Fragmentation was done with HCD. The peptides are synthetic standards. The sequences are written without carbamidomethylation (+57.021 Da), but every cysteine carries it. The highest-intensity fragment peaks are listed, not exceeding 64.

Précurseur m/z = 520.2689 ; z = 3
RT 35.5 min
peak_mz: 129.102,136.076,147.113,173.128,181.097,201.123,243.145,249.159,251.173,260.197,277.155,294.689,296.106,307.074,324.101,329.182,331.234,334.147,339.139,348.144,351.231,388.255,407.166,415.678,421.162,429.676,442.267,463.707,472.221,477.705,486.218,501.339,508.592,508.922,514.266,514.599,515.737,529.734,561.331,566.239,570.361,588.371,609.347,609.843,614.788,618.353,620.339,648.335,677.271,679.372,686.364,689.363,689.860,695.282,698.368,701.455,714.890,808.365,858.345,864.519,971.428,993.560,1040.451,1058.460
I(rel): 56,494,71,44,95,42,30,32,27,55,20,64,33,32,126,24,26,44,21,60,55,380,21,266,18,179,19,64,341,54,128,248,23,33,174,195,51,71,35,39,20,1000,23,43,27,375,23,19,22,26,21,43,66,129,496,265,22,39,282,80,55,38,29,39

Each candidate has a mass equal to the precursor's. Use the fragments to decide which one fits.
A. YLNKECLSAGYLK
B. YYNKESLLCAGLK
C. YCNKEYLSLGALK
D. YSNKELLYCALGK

C: YCNKEYLSLGALK.

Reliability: high, 99%
Peak labels: 129.102 -> y1-H2O+, 136.076 -> immonium Y, 147.113 -> y1+, 173.128 -> internal LS-CO, 201.123 -> internal LS, 243.145 -> internal NK, 249.159 -> internal YL-CO, 251.173 -> y5++, 260.197 -> y2+, 277.155 -> internal YL, 294.689 -> y6++, 296.106 -> a2+, 324.101 -> b2+, 329.182 -> internal SLGA, 331.234 -> y3+, 339.139 -> b5-H2O++, 348.144 -> b5++, 351.231 -> y7++, 388.255 -> y4+, 421.162 -> b6-NH3++, 429.676 -> b6++, 477.705 -> b7-NH3++, 486.218 -> b7++, 501.339 -> y5+, 514.266 -> prec-H2O+++, 514.599 -> prec-H2O+++ 13C, 529.734 -> b8++, 561.331 -> y10++, 566.239 -> b4+, 570.361 -> y6-H2O+, 588.371 -> y6+, 609.347 -> y11-H2O++, 609.843 -> y11-NH3++, 614.788 -> b10++, 618.353 -> y11++, 677.271 -> b5-H2O+, 689.363 -> y12-H2O++, 689.860 -> y12-NH3++, 695.282 -> b5+, 698.368 -> y12++, 701.455 -> y7+, 858.345 -> b6+, 864.519 -> y8+, 971.428 -> b7+, 993.560 -> y9+, 1040.451 -> b8-H2O+, 1058.460 -> b8+